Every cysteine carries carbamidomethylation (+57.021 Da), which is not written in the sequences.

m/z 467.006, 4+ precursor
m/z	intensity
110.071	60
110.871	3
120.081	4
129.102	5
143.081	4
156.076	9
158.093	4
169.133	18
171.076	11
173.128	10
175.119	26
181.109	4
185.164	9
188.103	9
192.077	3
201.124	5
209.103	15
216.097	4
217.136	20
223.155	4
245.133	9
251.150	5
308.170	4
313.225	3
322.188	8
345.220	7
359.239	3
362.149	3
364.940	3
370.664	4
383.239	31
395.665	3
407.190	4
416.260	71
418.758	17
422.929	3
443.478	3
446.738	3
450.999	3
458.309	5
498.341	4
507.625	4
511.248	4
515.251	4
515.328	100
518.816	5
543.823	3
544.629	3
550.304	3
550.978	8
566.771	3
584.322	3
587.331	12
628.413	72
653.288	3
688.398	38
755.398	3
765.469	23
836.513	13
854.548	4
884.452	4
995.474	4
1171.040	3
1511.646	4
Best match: [+42.0106]-NTEKENATVAHLVGALR
Chance of being right: 0.90
Also possible: none
PTMs: acetylation on the N-terminus | Calculated monoisotopic mass: 1863.9803 Da | Intensity explained: 65% | Cleavages seen: 8 of 16 | Neutral mass: 1863.995 Da
Peaks accounted for: 110.071 is immonium H; 158.093 is y1-NH3; 173.128 is int. TV-CO; 175.119 is y1; 181.109 is int. AH-CO; 201.124 is int. TV; 209.103 is int. AH; 223.155 is int. HL-CO; 251.150 is int. HL; 308.170 is int. VAH; 322.188 is int. AHL; 359.239 is y3; 370.664 is b6-H2O++; 383.239 is y7++; 416.260 is y4; 418.758 is y8++; 515.328 is y5; 518.816 is y10++; 628.413 is y6; 765.469 is y7; 836.513 is y8

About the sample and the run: organism=Homo sapiens. Enzyme used for proteolysis: trypsin. Spectra were acquired by HCD fragmentation.